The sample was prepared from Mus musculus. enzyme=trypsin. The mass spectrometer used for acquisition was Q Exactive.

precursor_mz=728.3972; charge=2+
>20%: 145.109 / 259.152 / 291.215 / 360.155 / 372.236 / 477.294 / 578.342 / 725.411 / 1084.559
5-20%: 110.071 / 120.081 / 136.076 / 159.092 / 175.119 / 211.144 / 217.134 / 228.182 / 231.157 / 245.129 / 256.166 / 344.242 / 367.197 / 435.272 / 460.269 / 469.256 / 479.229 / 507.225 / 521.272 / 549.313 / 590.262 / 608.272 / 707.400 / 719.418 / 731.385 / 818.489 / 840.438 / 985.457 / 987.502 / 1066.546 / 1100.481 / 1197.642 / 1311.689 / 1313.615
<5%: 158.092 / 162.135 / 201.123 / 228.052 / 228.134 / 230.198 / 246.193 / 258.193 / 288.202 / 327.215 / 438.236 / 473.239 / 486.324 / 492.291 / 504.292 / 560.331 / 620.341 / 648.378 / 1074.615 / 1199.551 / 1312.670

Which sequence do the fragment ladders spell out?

For the precursor at m/z 728.3972 in charge state 2+, the neutral mass is 1454.780 Da.

y series (read from the C-terminus; start 19.018, water plus a proton):
y1 291.215: +272.197 = K(+144.10)
y2 477.294: +186.079 = W
y3 578.342: +101.048 = T
y4 725.411: +147.069 = F
y5 840.438: +115.027 = D
y6 987.502: +147.064 = F
y7 1084.559: +97.057 = P
y8 1197.642: +113.083 = L/I
Last y ion to MH+: 258.15 = N with the terminal +144.10

The b ladder begins at 1.007 (a proton) and is read from the N-terminus:
b1 259.152: +258.145 = N with the terminal +144.10
b2 372.236: +113.084 = L/I
b 731.385: +359.149 = a gap (residues unknown)

This spectrum was matched to (+144.10)-NLPFDFTWK(+144.10), which has a computed mass of 1454.780 Da. Caveat: nothing in these steps tells L from I.

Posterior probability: 99%
Annotated peaks: 259.152 b1; 291.215 y1; 477.294 y2; 1084.559 y7; 725.411 y4; 145.109 cleaved tag; 578.342 y3; 360.155 internal PFD; 372.236 b2; 120.081 Imm-F; 840.438 y5; 731.385 b5; 231.157 a1; 344.242 a2; 987.502 y6; 159.092 Imm-W; 217.134 internal PF-CO; 211.144 internal LP; 507.225 internal PFDF; 245.129 internal PF; 1197.642 y8; 1066.546 y7-H2O; 460.269 y2-NH3; 707.400 y4-H2O; 608.272 internal PFDFT; 560.331 y3-H2O; 473.239 internal LPFD